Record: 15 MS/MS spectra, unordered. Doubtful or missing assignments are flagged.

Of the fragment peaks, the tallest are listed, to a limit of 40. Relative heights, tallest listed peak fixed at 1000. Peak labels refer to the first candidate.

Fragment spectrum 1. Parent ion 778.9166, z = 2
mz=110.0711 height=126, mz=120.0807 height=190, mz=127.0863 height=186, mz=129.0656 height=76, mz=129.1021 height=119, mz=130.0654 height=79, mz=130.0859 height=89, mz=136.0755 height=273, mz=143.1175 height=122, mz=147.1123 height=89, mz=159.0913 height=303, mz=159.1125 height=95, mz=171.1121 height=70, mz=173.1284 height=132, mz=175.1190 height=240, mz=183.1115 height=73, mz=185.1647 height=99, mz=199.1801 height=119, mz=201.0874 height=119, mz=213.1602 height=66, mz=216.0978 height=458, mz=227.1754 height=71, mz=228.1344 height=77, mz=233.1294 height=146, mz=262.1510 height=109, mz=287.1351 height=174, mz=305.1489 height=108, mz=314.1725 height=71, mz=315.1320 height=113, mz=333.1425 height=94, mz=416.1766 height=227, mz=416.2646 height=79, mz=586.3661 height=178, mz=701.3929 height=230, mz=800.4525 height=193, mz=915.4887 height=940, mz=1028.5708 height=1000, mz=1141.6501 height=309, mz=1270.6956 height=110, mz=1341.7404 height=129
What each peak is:
ion	m/z
y(1)+ +R	175.1190
y(3)+ +IQ	416.2646
y(5)+ +AV	586.3661
y(6)+ +D	701.3929
y(7)+ +V	800.4525
y(8)+ +D	915.4887
y(9)+ +I	1028.5708
y(10)+ +L	1141.6501
y(11)+ +E	1270.6956
y(12)+ +A	1341.7404
b(2)+ +TN	216.0978
b(3)+ +A	287.1351
b(4)+ +E	416.1766
int AV-CO	143.1175
int AV	171.1121
int VI-CO	185.1647
int LI-CO	199.1801
int AE	201.0874
int VI	213.1602
int LI	227.1754
int AEL	314.1725
int NAE	315.1320
Candidate: TNAELIDVDAVIQR
Assignment confidence: 99%
Mods: none
Calculated mass: 1555.8206 Da
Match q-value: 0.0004
From protein: Oxaloacetate decarboxylase (PA4872, Q9HUU1)
Neutral mass: 1555.819 Da

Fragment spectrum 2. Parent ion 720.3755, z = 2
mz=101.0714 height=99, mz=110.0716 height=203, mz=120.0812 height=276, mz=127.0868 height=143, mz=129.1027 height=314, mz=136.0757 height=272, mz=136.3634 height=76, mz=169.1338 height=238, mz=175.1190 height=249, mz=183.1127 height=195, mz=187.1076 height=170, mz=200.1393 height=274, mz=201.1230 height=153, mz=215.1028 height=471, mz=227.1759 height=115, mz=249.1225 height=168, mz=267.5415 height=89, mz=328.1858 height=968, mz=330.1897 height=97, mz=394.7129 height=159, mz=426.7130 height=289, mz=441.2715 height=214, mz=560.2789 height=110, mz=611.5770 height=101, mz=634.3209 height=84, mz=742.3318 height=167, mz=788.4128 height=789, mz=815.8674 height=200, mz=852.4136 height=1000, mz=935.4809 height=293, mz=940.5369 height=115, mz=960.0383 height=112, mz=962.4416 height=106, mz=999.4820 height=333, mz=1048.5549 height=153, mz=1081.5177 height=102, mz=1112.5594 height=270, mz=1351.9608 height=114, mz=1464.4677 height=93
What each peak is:
ion	m/z
y(7)+	852.4136
y(7)++	426.7130
y(8)+ +F	999.4820
y(9)+ +L	1112.5594
b(2)+ +DV	215.1028
b(3)+ +I	328.1858
b(4)+ +L	441.2715
y(7)-CH4SO+	788.4128
y(7)-CH4SO++	394.7129
y(8)-CH4SO+	935.4809
a(2)+	187.1076
int IL	227.1759
imm Q	101.0714
imm H	110.0716
imm F	120.0812
Candidate: DVILFPHM(ox)RPQA
Assignment confidence: 90%
Mods: oxidation on M8
Calculated mass: 1438.7391 Da
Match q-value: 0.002
From protein: Lysine--tRNA ligase (lysS, Q9HXU0)
Neutral mass: 1438.736 Da

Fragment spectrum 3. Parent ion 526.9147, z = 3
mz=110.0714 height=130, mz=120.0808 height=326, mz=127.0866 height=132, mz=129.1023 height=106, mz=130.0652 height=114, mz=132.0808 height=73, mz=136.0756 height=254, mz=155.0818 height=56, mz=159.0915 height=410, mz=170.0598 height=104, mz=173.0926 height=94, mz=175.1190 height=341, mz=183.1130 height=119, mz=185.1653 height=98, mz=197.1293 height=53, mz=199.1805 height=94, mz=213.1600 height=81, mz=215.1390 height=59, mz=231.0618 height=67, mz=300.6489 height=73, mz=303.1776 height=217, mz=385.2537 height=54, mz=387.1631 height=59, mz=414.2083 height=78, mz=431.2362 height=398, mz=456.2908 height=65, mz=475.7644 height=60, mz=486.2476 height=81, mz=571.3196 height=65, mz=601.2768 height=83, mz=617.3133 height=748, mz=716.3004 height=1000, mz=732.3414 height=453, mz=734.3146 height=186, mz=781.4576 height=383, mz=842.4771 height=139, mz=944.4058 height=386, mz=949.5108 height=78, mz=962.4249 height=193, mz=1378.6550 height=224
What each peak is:
ion	m/z
y(1)+ +R	175.1190
y(2)+ +Q	303.1776
y(3)+ +Q	431.2362
y(4)+ +W	617.3133
y(5)+ +D	732.3414
y(10)+	1378.6550
b(6)+	734.3146
b(8)+ +LD	962.4249
y(3)-NH3+	414.2083
y(4)-NH3++	300.6489
b(4)-H2O+	486.2476
b(5)-H2O+	601.2768
b(6)-H2O+	716.3004
b(8)-H2O+	944.4058
a(2)+	173.0926
int DD	231.0618
int RDD	387.1631
imm F	120.0808
imm W	159.0915
Candidate: EAFRDDLDWQQR
Assignment confidence: 99%
Mods: none
Calculated mass: 1577.7223 Da
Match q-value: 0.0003
From protein: NAD-specific glutamate dehydrogenase (gdhB, Q9HZE0)
Neutral mass: 1577.722 Da

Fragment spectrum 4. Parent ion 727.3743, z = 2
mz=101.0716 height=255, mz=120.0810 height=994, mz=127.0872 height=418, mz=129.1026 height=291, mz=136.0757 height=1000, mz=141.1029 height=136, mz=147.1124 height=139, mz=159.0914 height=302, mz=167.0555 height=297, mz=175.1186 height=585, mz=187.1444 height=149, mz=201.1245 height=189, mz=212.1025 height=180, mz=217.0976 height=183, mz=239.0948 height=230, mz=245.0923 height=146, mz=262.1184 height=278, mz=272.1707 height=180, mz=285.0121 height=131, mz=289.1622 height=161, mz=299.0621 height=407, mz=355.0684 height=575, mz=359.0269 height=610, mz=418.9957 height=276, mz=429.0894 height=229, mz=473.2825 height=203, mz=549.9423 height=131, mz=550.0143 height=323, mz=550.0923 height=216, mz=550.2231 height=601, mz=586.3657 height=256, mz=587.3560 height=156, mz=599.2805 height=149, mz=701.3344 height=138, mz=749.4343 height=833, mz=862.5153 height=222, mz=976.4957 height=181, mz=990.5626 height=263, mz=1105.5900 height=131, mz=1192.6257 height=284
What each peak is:
ion	m/z
y(1)+ +R	175.1186
y(2)+ +N	289.1622
y(4)+ +AL	473.2825
y(5)+ +L	586.3657
y(6)+ +Y	749.4343
y(7)+ +L	862.5153
y(8)+ +Q	990.5626
y(9)+ +D	1105.5900
y(10)+ +S	1192.6257
b(2)+ +FN	262.1184
b(2)-NH3+	245.0923
imm Q	101.0716
imm F	120.0810
imm Y	136.0757
Candidate: FNSDQLYLALNR
Assignment confidence: 99%
Mods: none
Calculated mass: 1452.7361 Da
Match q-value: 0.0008
Neutral mass: 1452.734 Da

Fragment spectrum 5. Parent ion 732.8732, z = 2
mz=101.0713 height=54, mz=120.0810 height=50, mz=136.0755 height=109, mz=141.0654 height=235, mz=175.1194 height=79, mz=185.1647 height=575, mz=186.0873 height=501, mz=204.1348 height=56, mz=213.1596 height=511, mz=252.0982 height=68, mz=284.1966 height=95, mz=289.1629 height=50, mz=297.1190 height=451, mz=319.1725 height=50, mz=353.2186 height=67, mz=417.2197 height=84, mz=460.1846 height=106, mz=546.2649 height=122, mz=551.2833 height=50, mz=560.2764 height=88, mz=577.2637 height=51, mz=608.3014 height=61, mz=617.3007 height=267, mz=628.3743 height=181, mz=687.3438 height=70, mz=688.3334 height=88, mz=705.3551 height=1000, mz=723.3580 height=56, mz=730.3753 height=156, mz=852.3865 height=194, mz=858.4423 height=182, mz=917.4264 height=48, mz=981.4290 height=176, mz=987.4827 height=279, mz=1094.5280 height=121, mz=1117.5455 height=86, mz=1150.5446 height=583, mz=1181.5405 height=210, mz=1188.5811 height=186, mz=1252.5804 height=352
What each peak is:
ion	m/z
y(5)+	608.3014
y(6)+ +P	705.3551
y(7)+ +M(ox)	852.3865
y(8)+ +E	981.4290
y(9)+ +L	1094.5280
y(10)+ +S	1181.5405
y(11)+ +A	1252.5804
b(2)+ +VL	213.1596
b(3)+ +A	284.1966
y(6)-H2O+	687.3438
y(6)-NH3+	688.3334
y(8)-CH4SO+	917.4264
y(10)-CH4SO+	1117.5455
y(11)-CH4SO+	1188.5811
b(4)-H2O+	353.2186
a(2)+	185.1647
imm Y	136.0755
Candidate: VLASLEM(ox)PPSYNK
Assignment confidence: 99%
Mods: oxidation on M7
Calculated mass: 1463.7330 Da
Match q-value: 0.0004
From protein: Transcriptional regulator FleQ (fleQ, G3XCV0)
Neutral mass: 1463.732 Da

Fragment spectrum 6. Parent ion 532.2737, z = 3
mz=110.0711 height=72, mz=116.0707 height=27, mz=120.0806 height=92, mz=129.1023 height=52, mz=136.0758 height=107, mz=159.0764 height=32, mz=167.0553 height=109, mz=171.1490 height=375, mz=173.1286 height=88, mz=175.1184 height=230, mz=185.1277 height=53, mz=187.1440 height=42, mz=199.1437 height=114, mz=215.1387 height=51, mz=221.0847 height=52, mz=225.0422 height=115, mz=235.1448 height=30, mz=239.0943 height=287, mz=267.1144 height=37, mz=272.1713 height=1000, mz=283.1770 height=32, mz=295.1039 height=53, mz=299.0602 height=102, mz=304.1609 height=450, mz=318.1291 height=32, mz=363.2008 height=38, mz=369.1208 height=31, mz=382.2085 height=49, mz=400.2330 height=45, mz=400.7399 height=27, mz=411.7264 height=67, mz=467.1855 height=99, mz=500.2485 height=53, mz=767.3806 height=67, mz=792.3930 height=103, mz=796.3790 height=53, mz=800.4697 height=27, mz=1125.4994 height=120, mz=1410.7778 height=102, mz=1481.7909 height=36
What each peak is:
ion	m/z
y(1)+ +R	175.1184
y(2)+ +P	272.1713
b(2)+ +VV	199.1437
a(2)+	171.1490
int STE	318.1291
int HVDD	467.1855
imm H	110.0711
Candidate: VVSTEVIEHVDDPR
Assignment confidence: 60%
Alternative assignments: something else, probability 40%
Neutral mass: 1593.799 Da

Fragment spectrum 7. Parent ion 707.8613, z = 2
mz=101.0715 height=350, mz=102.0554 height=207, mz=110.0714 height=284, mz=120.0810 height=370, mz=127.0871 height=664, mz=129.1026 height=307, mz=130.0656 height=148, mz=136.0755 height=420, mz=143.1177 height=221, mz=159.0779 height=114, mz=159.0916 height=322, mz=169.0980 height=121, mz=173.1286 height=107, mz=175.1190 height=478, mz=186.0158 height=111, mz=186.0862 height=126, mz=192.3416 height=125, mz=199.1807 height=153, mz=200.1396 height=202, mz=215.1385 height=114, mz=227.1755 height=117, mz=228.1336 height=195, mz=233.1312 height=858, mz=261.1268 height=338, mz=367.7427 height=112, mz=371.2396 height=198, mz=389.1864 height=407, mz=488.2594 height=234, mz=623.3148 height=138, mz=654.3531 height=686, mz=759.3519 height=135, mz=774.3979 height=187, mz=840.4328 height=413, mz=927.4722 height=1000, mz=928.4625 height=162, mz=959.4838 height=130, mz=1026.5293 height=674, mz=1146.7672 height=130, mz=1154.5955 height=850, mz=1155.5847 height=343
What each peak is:
ion	m/z
y(1)+ +R	175.1190
y(3)+ +PV	371.2396
y(6)+ +GPE	654.3531
y(7)+ +W	840.4328
y(8)+ +S	927.4722
y(9)+ +V	1026.5293
y(10)+ +Q	1154.5955
b(2)+ +M(ox)I	261.1268
b(3)+ +Q	389.1864
b(4)+ +V	488.2594
a(2)+	233.1312
int QV-CO	200.1396
int QV	228.1336
imm Q	101.0715
imm E	102.0554
imm W	159.0916
Candidate: M(ox)IQVSWGPEPVR
Assignment confidence: 99%
Mods: oxidation on M1
Calculated mass: 1413.7075 Da
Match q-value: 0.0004
Neutral mass: 1413.708 Da

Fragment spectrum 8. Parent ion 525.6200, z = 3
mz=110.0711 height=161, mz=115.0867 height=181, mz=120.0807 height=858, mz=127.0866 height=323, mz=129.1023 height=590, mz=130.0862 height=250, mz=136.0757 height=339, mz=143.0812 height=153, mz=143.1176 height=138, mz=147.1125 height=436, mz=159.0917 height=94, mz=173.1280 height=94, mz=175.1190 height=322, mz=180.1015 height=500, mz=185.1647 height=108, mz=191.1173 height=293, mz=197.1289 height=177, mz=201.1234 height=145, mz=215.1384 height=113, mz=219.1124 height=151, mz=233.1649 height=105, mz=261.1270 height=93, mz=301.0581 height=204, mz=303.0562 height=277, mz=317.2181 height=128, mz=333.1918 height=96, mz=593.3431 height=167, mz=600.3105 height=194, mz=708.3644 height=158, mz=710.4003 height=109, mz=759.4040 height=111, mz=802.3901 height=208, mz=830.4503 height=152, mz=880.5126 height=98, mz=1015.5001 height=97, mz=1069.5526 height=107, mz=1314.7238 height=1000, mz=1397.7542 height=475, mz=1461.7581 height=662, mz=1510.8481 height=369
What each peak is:
ion	m/z
y(1)+ +K	147.1125
y(3)+ +AV	317.2181
y(10)++	593.3431
y(11)+ +E	1314.7238
y(12)+ +M(ox)	1461.7581
b(2)+ +LM(ox)	261.1270
y(1)-H2O+	129.1023
y(1)-NH3+	130.0862
y(12)-CH4SO+	1397.7542
b(2)-CH4SO+	197.1289
Candidate: LM(ox)EVIREELEAVK
Assignment confidence: 90%
Mods: oxidation on M2
Calculated mass: 1573.8385 Da
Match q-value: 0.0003
From protein: DNA gyrase subunit A (gyrA, P48372)
Neutral mass: 1573.838 Da

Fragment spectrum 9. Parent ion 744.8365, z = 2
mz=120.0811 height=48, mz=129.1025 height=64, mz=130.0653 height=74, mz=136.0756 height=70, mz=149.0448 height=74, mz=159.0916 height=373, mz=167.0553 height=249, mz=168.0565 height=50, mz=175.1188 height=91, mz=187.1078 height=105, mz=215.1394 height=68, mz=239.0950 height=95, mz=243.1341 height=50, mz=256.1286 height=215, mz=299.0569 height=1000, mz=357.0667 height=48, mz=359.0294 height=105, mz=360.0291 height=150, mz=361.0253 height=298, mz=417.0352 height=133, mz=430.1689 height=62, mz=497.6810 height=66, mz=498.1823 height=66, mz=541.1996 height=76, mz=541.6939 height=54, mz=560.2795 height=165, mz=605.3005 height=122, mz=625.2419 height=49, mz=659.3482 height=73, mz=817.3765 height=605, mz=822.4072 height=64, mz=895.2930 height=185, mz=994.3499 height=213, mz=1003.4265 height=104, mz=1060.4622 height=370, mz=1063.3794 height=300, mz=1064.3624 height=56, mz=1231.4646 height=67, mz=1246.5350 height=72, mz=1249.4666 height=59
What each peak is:
ion	m/z
y(1)+ +R	175.1188
y(5)+	605.3005
y(7)+ +PD	817.3765
y(9)+ +GE	1003.4265
y(10)+ +G	1060.4622
y(11)+ +W	1246.5350
b(2)+ +EL	243.1341
a(2)+	215.1394
int WGGE	430.1689
imm W	159.0916
Candidate: ELWGGEPDTTNNR
Assignment confidence: 99%
Mods: none
Calculated mass: 1487.6641 Da
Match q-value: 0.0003
From protein: Ribonuclease HI (rnhA, Q9I2S9)
Neutral mass: 1487.658 Da

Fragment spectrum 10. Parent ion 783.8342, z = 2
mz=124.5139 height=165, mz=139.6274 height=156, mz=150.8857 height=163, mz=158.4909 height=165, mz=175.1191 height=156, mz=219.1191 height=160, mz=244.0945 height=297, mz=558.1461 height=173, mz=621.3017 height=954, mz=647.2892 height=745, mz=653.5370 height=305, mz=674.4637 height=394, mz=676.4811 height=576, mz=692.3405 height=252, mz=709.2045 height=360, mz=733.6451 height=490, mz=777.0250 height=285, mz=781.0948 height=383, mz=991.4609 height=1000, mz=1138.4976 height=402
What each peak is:
ion	m/z
y(1)+ +R	175.1191
y(5)+	621.3017
y(6)+ +A	692.3405
y(10)+	991.4609
y(11)+ +M(ox)	1138.4976
b(2)+ +DQ	244.0945
Candidate: DQGQM(ox)GGGQAPYGER
Assignment confidence: 90%
Mods: oxidation on M5
Calculated mass: 1565.6529 Da
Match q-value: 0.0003
From protein: UPF0178 protein PA5247 (PA5247, Q9HTU7)
Neutral mass: 1565.654 Da

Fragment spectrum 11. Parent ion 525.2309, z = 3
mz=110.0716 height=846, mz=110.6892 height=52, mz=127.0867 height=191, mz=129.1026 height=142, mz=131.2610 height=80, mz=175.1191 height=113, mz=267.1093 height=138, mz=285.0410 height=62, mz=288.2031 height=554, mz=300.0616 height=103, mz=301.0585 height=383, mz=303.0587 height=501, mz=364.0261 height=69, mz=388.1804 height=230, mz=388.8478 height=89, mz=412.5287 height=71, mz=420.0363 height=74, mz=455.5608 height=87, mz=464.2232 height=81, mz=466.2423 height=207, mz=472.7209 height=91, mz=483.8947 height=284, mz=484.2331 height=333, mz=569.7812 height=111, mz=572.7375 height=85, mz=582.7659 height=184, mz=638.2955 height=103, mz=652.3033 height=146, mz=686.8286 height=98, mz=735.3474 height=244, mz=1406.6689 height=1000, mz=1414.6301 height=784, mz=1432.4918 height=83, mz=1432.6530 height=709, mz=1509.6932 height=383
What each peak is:
ion	m/z
y(1)+ +R	175.1191
y(4)+ +GYA	466.2423
y(6)+ +AD	652.3033
b(2)+ +HE	267.1093
b(6)+	638.2955
b(7)++ +H	388.1804
y(7)-CH4SO+	735.3474
imm H	110.0716
Candidate: HEQAATHM(ox)ADGYAR
Assignment confidence: 90%
Mods: oxidation on M8
Calculated mass: 1572.6739 Da
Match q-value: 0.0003
Neutral mass: 1572.671 Da

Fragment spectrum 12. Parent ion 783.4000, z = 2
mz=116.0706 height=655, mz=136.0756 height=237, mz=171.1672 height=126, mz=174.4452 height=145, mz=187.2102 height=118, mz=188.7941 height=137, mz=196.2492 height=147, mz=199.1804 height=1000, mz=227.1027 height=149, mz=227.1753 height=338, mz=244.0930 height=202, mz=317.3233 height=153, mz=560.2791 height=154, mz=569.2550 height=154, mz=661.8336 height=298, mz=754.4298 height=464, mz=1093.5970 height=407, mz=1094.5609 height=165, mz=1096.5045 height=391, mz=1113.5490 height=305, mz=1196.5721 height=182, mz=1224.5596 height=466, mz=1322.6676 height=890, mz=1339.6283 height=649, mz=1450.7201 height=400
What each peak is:
ion	m/z
y(1)+ +P	116.0706
y(12)+	1339.6283
b(2)+ +LL	227.1753
b(7)+	754.4298
b(10)+ +PLE	1093.5970
b(12)+ +ND	1322.6676
b(12)++	661.8336
b(13)+ +Q	1450.7201
y(2)-NH3+	227.1027
a(2)+	199.1804
int EN	244.0930
int PLEND	569.2550
Candidate: LLGGEQRPLENDQP
Assignment confidence: 90%
Mods: none
Calculated mass: 1564.7845 Da
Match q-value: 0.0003
Neutral mass: 1564.785 Da

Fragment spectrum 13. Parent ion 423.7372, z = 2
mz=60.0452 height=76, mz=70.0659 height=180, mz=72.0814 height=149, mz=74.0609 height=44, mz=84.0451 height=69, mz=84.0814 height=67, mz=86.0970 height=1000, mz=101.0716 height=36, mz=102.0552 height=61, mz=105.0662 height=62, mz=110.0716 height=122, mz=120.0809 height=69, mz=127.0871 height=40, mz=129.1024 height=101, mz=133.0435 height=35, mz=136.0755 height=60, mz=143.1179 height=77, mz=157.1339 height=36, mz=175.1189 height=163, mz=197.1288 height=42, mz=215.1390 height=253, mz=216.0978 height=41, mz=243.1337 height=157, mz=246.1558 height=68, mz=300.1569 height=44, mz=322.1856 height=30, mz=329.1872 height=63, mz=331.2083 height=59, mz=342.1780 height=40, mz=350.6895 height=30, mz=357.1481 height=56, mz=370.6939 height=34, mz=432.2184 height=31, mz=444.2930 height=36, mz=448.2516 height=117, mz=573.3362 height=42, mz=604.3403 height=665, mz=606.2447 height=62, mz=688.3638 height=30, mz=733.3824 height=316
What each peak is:
ion	m/z
y(1)+ +R	175.1189
y(4)+ +SSV	448.2516
y(6)+ +GV	604.3403
y(7)+ +E	733.3824
b(2)+ +IE	243.1337
b(3)+ +G	300.1569
a(2)+	215.1390
imm S	60.0452
imm V	72.0814
imm E-H2O	84.0451
imm L/I	86.0970
imm E	102.0552
Candidate: IEGVSSVR
Assignment confidence: 98%
Mods: none
Calculated mass: 845.4607 Da
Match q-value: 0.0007
Neutral mass: 845.460 Da

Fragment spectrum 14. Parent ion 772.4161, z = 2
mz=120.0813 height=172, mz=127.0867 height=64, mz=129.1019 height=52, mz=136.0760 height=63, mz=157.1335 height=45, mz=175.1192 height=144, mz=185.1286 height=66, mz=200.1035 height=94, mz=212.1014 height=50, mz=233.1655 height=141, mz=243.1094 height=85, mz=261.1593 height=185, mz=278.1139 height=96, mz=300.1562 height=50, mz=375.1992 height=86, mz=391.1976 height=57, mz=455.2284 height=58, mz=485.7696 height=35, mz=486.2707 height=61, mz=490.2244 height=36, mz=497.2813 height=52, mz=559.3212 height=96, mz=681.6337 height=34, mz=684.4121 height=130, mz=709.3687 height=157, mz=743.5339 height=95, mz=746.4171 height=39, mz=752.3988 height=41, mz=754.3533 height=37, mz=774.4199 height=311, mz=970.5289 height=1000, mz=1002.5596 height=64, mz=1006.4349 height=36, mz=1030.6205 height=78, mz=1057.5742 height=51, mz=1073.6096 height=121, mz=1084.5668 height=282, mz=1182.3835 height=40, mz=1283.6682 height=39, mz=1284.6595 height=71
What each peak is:
ion	m/z
y(1)+ +R	175.1192
y(3)+ +AE	375.1992
y(5)+ +AL	559.3212
y(9)+	970.5289
y(9)++	485.7696
y(10)+ +N	1084.5668
y(12)+ +AQ	1283.6682
b(2)+ +FL	261.1593
a(2)+	233.1655
int LA-CO	157.1335
int LA	185.1286
int AQ	200.1035
int NP	212.1014
int QN	243.1094
imm F	120.0813
Candidate: FLAQNPQSVALAER
Assignment confidence: 90%
Mods: none
Calculated mass: 1542.8154 Da
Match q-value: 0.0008
Neutral mass: 1542.818 Da

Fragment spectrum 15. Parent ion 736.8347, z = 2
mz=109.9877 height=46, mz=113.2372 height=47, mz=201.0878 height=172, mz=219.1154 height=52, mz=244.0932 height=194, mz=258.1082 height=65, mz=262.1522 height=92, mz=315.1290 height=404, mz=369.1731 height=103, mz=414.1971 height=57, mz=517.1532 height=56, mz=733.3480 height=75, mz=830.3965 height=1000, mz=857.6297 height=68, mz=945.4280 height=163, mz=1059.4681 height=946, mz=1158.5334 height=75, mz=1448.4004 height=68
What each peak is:
ion	m/z
y(2)+ +SR	262.1522
y(6)+	733.3480
y(7)+ +P	830.3965
y(8)+ +D	945.4280
y(9)+ +N	1059.4681
y(10)+ +V	1158.5334
b(3)+ +GGE	244.0932
b(4)+ +A	315.1290
b(5)+ +V	414.1971
int EA	201.0878
int GEA	258.1082
Candidate: GGEAVNDPNVEESR
Assignment confidence: 99%
Mods: none
Calculated mass: 1471.6539 Da
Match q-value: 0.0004
From protein: Chaperone protein ClpB (clpB, Q9HVN5)
Neutral mass: 1471.655 Da

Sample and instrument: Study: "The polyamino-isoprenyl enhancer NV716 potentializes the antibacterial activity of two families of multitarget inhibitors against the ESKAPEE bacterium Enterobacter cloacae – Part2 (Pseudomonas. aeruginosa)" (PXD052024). Species: Pseudomonas aeruginosa BWHPSA046. Lysate (1 mg/mL) incubated with CyC32yne 200 µM or DMSO overnight; click reaction with desthiobiotin-PEG3-azide; acetone precipitation; streptavidin enrichment; in-gel trypsin digestion; nanoLC-MS/MS on Q Exactive Plus (HCD). enzyme=trypsin. The instrument was Q Exactive Plus. The software merged each recognised isotope cluster into one peak at charge 1.